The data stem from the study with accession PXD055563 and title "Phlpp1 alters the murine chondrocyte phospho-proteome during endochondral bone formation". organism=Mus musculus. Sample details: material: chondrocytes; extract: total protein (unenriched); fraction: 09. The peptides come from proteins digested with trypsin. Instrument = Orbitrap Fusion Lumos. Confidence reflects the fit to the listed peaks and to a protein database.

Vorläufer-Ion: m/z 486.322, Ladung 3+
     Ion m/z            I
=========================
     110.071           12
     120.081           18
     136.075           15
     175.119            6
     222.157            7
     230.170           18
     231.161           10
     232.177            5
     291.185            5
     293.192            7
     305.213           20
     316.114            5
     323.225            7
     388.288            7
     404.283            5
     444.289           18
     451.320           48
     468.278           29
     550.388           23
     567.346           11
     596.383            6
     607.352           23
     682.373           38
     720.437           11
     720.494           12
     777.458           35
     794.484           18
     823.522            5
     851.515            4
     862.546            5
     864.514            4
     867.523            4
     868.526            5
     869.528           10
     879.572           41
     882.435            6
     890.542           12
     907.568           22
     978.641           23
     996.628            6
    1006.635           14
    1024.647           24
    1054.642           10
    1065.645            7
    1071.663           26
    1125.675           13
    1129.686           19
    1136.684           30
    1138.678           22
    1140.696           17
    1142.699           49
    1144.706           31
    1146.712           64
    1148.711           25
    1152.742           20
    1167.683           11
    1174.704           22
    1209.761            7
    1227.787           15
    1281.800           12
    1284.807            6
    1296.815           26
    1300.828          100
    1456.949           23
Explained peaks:
- 136.075: Imm-Y
- 231.161: b1^2
- 305.213: intact tag
- 451.320: y1
- 550.388: y2
- 596.383: a2
- 607.352: b2-NH3
- 720.437: b3-NH3
- 720.494: y4
- 777.458: b4-NH3
- 794.484: b4
- 879.572: a5
- 890.542: b5-NH3
- 907.568: b5
- 978.641: a6
- 1006.635: b6
- 1456.949: parent
Suggested sequence: [TMTpro]-RYIGIVK[TMTpro]
Reliability: 99%
Modifications: a TMTpro tag on the N-terminus and a TMTpro tag on K7
Formula: C56[13C]14H119N13[15N]4O15
Calculated mass: 1455.9423 Da
Protein match: Heterogeneous nuclear ribonucleoprotein F (Hnrnpf, Q9Z2X1)